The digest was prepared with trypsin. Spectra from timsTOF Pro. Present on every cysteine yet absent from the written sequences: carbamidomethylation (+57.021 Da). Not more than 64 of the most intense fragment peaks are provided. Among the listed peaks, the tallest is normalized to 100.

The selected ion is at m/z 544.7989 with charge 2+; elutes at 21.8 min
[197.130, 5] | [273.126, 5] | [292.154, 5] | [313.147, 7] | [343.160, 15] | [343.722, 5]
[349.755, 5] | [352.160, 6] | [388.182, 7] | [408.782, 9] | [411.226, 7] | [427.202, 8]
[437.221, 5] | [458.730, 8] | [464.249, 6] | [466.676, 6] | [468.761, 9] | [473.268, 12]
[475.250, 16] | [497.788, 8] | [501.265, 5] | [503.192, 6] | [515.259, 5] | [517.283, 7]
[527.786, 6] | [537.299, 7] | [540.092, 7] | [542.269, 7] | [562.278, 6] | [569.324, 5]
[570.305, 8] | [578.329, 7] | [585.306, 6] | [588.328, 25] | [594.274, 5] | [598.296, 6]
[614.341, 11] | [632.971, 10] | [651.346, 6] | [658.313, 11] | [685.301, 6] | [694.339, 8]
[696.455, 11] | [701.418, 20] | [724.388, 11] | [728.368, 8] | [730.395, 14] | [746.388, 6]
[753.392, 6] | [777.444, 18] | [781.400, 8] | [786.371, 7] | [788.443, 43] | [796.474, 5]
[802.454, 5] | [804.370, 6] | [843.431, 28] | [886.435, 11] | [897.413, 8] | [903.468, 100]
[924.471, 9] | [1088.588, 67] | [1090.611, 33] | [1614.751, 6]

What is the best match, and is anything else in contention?
GKDSILNDVK - 0.99

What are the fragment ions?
{"internal LND": 343.16, "b4": 388.18, "a5": 473.27, "y4": 475.25, "b5": 501.27, "y5": 588.33, "b6": 614.34, "y6": 701.42, "y7": 788.44, "b8": 843.43, "y8-NH3": 886.44, "y8": 903.47, "b9-H2O": 924.47, "parent": 1088.59}

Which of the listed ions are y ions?
y4, y5, y6, y7 and y8.

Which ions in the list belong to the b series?
b4, b5, b6 and b8.

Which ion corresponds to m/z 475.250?
The peak at m/z 475.250 is assigned to y4, which represents the last 4 residues (NDVK), charge 1+.

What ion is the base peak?
The signal at m/z 903.468 is annotated y8: the last 8 residues (DSILNDVK), charge 1+.